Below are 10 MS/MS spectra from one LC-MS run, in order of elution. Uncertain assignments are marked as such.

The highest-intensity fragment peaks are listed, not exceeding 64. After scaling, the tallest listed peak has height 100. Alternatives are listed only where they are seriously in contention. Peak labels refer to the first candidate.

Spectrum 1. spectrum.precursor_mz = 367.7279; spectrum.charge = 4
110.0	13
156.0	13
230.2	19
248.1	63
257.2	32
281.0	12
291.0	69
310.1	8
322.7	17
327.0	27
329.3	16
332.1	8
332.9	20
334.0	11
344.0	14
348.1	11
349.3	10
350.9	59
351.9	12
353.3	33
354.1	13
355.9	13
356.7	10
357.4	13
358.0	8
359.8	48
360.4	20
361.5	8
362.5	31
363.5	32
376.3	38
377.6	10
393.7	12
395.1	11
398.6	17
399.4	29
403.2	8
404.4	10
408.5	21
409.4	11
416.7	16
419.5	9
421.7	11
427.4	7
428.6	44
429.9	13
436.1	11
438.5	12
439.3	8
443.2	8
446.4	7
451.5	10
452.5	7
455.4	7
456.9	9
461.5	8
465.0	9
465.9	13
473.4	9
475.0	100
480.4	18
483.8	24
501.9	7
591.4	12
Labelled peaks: nothing assigned
Assignment: no reliable match

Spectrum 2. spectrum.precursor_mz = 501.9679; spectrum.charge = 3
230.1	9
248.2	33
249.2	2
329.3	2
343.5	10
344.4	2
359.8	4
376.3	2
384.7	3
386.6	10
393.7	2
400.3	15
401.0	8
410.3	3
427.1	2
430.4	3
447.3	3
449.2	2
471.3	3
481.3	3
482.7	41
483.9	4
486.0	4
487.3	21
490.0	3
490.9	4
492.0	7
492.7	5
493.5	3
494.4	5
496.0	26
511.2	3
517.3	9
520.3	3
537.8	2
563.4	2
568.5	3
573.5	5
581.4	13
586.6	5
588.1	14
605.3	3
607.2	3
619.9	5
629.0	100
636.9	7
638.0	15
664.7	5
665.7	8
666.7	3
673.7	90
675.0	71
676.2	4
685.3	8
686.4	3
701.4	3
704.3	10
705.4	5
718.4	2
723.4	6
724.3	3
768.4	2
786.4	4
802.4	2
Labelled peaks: nothing assigned
Assignment: no peptide assigned

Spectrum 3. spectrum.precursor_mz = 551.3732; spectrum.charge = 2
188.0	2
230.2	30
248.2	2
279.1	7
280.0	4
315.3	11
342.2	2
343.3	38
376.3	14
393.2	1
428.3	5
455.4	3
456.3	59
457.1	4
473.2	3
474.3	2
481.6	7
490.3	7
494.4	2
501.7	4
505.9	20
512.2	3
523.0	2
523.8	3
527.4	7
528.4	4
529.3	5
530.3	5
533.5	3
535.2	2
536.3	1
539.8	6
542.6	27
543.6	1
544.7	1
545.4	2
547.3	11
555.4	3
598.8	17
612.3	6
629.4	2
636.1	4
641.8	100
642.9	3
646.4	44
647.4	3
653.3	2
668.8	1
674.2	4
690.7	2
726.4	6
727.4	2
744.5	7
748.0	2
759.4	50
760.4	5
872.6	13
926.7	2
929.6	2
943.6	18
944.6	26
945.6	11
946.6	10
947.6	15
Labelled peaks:
mz,ion
376.3,y1
646.4,y5
759.4,y6
343.3,b1
456.3,b2
527.4,b3
726.4,b6
315.3,a1
428.3,a2
542.6,prec-H2O 2+
457.1,b2 13C
647.4,y5 13C
727.4,b6 13C
760.4,y6 13C
Assignment: (tmt)-LLAAAGK(tmt)
Probability: 0.35
Runners-up: another sequence or form, 0.65

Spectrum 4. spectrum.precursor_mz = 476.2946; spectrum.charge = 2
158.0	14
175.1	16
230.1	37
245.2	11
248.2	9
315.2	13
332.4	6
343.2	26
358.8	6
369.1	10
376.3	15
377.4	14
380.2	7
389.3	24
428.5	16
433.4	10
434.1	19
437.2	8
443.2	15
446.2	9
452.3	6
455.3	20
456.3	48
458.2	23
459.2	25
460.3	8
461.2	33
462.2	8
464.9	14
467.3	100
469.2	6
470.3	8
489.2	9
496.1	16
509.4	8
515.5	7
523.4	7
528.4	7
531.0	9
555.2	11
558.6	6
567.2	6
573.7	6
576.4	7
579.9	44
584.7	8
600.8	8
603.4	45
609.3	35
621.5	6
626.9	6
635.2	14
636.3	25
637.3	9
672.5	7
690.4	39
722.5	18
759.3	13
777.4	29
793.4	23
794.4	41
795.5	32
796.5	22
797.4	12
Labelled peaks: nothing assigned
Assignment: none found

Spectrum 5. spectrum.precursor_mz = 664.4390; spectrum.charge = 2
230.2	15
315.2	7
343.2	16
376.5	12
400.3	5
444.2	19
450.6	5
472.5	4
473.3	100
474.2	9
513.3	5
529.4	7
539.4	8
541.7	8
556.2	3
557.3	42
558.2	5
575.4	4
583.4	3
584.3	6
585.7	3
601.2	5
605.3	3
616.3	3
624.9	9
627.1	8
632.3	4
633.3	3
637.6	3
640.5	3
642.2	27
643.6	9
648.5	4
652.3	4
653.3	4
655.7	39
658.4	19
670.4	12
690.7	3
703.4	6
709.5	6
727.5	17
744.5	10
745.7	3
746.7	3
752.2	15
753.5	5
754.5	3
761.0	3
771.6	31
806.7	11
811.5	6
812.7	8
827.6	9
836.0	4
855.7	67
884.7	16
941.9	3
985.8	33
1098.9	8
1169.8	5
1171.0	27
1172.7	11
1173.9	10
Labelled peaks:
mz,ion
376.5,y1
473.3,y2
744.5,y5
985.8,y8
343.2,b1
400.3,b2
584.3,b4
855.7,b7
727.5,y5-NH3
637.6,b5-H2O
655.7,prec-H2O 2+
474.2,y2 13C
Assignment: (tmt)-LGALALSPK(tmt)
Probability: 0.50
Runners-up: another sequence or form, 0.50

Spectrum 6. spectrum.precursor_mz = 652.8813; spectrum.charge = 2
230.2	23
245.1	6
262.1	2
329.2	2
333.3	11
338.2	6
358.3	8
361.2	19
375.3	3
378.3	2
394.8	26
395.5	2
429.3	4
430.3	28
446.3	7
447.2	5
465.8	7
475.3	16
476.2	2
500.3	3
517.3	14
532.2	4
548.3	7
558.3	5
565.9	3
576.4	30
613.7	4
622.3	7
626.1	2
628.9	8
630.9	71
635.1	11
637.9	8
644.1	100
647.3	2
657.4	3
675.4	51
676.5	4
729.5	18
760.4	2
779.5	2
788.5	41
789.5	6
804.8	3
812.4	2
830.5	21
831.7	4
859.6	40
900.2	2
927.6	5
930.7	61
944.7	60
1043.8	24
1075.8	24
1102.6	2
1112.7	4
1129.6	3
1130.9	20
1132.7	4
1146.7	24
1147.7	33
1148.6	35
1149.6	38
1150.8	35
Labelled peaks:
mz,ion
262.1,y2
375.3,y3
446.3,y4
517.3,y5
729.5,y7
830.5,y8
944.7,y9
361.2,b1
475.3,b2
576.4,b3
675.4,b4
788.5,b5
859.6,b6
930.7,b7
1043.8,b8
1130.9,b9
245.1,y2-NH3
358.3,y3-NH3
429.3,y4-NH3
500.3,y5-NH3
812.4,y8-H2O
927.6,y9-NH3
558.3,b3-H2O
657.4,b4-H2O
1112.7,b9-H2O
333.3,a1
548.3,a3
760.4,a5
644.1,prec-H2O 2+
476.2,b2 13C
676.5,b4 13C
789.5,b5 13C
831.7,y8 13C
Assignment: (tmt)-MNTVIAALSR
Probability: 0.99
Mass error: -0.3 ppm
Matched intensity: 59%
Source protein: Corticosteroid-binding globulin (SERPINA6, P08185)

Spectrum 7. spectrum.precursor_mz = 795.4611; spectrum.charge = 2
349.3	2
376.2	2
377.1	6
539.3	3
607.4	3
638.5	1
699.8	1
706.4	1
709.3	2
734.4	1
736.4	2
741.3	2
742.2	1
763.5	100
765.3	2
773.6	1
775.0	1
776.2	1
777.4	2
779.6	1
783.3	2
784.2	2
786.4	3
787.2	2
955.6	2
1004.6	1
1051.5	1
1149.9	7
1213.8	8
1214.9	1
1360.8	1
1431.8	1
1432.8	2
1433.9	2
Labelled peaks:
mz,ion
376.2,y1
539.3,y2
1213.8,y8
607.4,y8 2+
377.1,b1
786.4,prec-H2O 2+
1214.9,y8 13C
Assignment: (tmt)-FPLFM(ox)AVYK(tmt)
Probability: 0.99
Mass error: -1.0 ppm
Matched intensity: 16%
Source protein: Glycerol-3-phosphate dehydrogenase [NAD(+)], cytoplasmic (GPD1, P21695)

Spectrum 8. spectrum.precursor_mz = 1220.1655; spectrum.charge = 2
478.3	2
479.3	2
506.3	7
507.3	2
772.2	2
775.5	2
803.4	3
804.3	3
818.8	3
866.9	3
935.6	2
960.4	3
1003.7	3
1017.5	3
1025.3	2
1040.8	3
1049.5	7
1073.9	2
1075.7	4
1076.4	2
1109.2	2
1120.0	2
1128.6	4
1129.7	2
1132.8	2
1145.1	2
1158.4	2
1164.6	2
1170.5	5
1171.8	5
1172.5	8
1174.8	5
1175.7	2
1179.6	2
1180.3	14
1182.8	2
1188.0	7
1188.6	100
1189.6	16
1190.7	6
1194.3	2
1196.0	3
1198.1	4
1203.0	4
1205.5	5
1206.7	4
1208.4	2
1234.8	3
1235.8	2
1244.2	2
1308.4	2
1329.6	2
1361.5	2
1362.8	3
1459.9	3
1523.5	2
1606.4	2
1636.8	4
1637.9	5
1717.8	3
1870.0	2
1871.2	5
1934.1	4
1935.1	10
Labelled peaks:
mz,ion
1234.8,y9
1362.8,y10
1636.8,y12
1934.1,y15
506.3,b2
1205.5,b8
1717.8,y13-H2O
1188.6,b8-NH3
478.3,a2
1049.5,a7
1189.6,b8-NH3 13C
1206.7,b8 13C
1235.8,y9 13C
Assignment: (tmt)-IYPTVNC(cam)QPLGM(ox)ISLMK(tmt)
Probability: 0.85
Runners-up: another sequence or form, 0.15
Mass error: +1.0 ppm
Matched intensity: 49%
Source protein: Kininogen-1 (KNG1, P01042)

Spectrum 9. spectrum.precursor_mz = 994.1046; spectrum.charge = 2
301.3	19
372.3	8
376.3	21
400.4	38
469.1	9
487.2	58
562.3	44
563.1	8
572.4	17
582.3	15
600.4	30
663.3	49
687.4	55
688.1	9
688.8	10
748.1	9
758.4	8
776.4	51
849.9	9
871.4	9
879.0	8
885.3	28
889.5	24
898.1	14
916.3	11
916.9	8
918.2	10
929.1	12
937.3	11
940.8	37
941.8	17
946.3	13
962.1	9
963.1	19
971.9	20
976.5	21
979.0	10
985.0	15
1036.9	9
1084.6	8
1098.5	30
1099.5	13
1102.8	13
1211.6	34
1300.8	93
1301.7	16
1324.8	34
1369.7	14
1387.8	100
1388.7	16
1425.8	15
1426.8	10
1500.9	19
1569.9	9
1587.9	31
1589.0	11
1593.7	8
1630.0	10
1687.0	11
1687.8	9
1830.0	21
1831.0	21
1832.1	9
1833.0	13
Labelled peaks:
mz,ion
376.3,y1
562.3,y2
663.3,y3
776.4,y4
889.5,y5
1102.8,y7
1300.8,y9
1387.8,y10
1500.9,y11
1587.9,y12
1687.0,y13
301.3,b1
400.4,b2
487.2,b3
600.4,b4
687.4,b5
1098.5,b9
1211.6,b10
1324.8,b11
1425.8,b12
758.4,y4-H2O
1084.6,y7-H2O
1369.7,y10-H2O
1569.9,y12-H2O
582.3,b4-H2O
1593.7,b13-H2O
372.3,a2
572.4,a4
985.0,prec-H2O 2+
563.1,y2 13C
1099.5,b9 13C
1301.7,y9 13C
1388.7,y10 13C
1426.8,b12 13C
1589.0,y12 13C
Assignment: (tmt)-AVSISPTNVILTWK(tmt)
Probability: 0.99
Mass error: +1.4 ppm
Matched intensity: 70%
Source protein: Receptor-type tyrosine-protein phosphatase eta (PTPRJ, Q12913)

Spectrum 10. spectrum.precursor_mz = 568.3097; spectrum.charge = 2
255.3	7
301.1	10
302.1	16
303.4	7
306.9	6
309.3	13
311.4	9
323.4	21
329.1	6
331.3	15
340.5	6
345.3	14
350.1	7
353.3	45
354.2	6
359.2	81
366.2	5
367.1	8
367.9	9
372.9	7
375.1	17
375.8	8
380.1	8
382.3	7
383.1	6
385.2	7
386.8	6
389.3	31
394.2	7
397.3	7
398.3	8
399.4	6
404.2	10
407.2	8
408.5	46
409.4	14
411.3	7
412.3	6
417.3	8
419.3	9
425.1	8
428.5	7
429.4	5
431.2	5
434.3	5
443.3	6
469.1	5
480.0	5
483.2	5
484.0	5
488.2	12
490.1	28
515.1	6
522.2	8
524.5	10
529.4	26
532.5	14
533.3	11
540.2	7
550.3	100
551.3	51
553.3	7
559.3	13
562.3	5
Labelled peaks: nothing assigned
Assignment: unidentified

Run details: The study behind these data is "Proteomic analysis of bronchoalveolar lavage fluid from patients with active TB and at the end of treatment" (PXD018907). The biological source of the sample is Homo sapiens. BALF supernatant filtered, concentrated, albumin/IgG depleted, acetone precipitated, FASP trypsin digestion, TMT 10-plex labelling, pooled, C18 StageTip high-pH fractionation (10 fractions); nanoLC C18, Orbitrap Fusion Lumos, positive DDA SPS-MS3. Conditions of this sample: material: bronchoalveolar lavage fluid supernatant; mixed groups: active TB pretreatment and end of treatment in one TMT set; extract: albumin and IgG depleted, C18 StageTip fractionated peptides; fraction: fraction 9. enzyme=trypsin. Spectra were recorded on Orbitrap Fusion Lumos using CID fragmentation. MS2 resolution: low (0.5 m/z tolerance).